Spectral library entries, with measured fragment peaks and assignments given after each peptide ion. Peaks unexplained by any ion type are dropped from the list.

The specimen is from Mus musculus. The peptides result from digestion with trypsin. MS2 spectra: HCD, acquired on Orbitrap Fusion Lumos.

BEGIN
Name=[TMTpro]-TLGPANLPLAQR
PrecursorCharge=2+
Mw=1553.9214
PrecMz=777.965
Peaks
158.0920|0.10 y1-NH3+
175.1190|0.55 y1+
282.1808|0.14 int. PLA
283.1396|0.09 int. PAN
305.2141|0.38 cleaved tag
357.1884|0.13 y3-NH3+
374.2150|0.16 y3+
378.2677|0.10 a1+
406.2626|0.56 b1+
519.3450|0.49 b2+
567.3228|0.41 y5-NH3+
576.3684|0.34 b3+
584.3516|0.41 y5+
697.4355|0.20 y6+
716.4680|0.13 a5+
744.4573|0.13 b5+
858.5033|0.52 b6+
971.5882|0.44 b7+
979.5709|0.34 y9+
1036.5894|1.00 y10+
1149.6766|0.65 y11+
END
P(correct): 90%

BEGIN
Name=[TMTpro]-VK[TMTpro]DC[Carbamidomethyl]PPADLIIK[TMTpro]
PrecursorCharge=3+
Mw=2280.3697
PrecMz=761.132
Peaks
305.2145|0.43 cleaved tag
381.1772|0.11 int. PPAD
404.2831|0.30 b1+
451.3199|1.00 y1+
476.3092|0.44 b3++
537.3527|0.09 y7++
556.3259|0.27 b4++
564.4042|0.65 y2+
585.8734|0.09 y8++
604.8533|0.13 b5++
605.3544|0.16 b5++ 13C
677.4862|0.20 y3+
746.4116|0.58 b8++
746.9125|0.69 b8++ 13C
790.5707|0.19 y4+
802.9525|0.19 b9++
803.4520|0.35 b9++ 13C
859.4928|0.15 b10++
859.9977|0.20 b10++ 13C
905.6013|0.11 y5+
916.0372|0.10 b11++
951.6144|0.13 b3+
1073.6914|0.09 y7+
1111.6447|0.12 b4+
1170.7471|0.18 y8+
END
P(correct): 99%

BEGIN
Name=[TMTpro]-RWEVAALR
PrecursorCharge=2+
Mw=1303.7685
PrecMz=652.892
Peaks
112.0870|0.02 imm(R-NH3)
158.0924|0.03 y1-NH3+
175.1190|0.32 y1+
271.1770|0.03 y2-NH3+
288.2036|0.01 y2+
305.2144|0.02 cleaved tag
429.7443|0.02 b4-NH3++
438.2571|0.01 b4++
461.3153|0.05 b1+
473.7747|0.04 b5++
509.2940|0.08 b6++
529.3466|0.09 y5+
565.8370|0.06 b7++
643.8872|0.06 precursor-H2O++
644.3790|1.00 precursor-NH3++
658.3923|0.02 y6+
748.4473|0.02 a3+
759.4134|0.03 b3-NH3+
776.4380|0.06 b3+
844.4687|0.10 y7+
858.4801|0.02 b4-NH3+
929.5167|0.02 b5-NH3+
946.5446|0.02 b5+
989.5876|0.05 a6+
1000.5554|0.03 b6-NH3+
1017.5800|0.10 b6+
1102.6718|0.17 a7+
1130.6588|0.14 b7+
END
P(correct): 99%